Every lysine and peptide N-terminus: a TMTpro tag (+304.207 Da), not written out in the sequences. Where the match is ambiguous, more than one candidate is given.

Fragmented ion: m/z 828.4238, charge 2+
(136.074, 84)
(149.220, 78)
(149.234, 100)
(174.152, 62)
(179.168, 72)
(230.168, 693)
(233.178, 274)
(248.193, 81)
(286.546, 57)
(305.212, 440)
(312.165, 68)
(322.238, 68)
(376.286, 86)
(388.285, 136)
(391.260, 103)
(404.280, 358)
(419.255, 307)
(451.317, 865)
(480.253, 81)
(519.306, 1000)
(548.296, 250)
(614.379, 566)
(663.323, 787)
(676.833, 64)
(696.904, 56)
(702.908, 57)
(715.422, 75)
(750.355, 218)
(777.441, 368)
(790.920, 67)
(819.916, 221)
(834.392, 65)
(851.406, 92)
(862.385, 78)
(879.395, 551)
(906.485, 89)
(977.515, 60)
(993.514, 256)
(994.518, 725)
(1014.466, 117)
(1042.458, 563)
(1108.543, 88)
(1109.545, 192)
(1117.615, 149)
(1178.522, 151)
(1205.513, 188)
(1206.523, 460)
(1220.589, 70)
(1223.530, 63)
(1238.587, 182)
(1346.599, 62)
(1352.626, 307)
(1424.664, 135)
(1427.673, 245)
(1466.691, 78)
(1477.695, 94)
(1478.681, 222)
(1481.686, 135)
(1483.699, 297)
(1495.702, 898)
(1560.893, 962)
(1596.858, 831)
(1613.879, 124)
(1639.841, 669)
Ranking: {"NEDSEYYK": "99%"}
Modified residues: only the fixed ones; Elemental formula: C61[13C]14H112N12[15N]4O25; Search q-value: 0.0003; Protein's organism: Mus musculus; Measured neutral mass: 1654.833 Da
Fragment assignments:
y1: 451.317
y2: 614.379
y3: 777.441
y4: 906.485
y5: 993.514
y6: 1108.543
b1: 419.255
b2: 548.296
b3: 663.323
b4: 750.355
b5: 879.395
b6: 1042.458
b7: 1205.513
a1: 391.260
a5: 851.406
a6: 1014.466
immonium Y: 136.074
intact tag: 305.212

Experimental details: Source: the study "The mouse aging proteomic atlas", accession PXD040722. The material is from Mus musculus. Recorded for this sample: strain: C57BL/6J; genotype: wild type; mixed in run: ages 6, 15, 24 and 30 months. Digestion: trypsin. Measured on Orbitrap Fusion Lumos.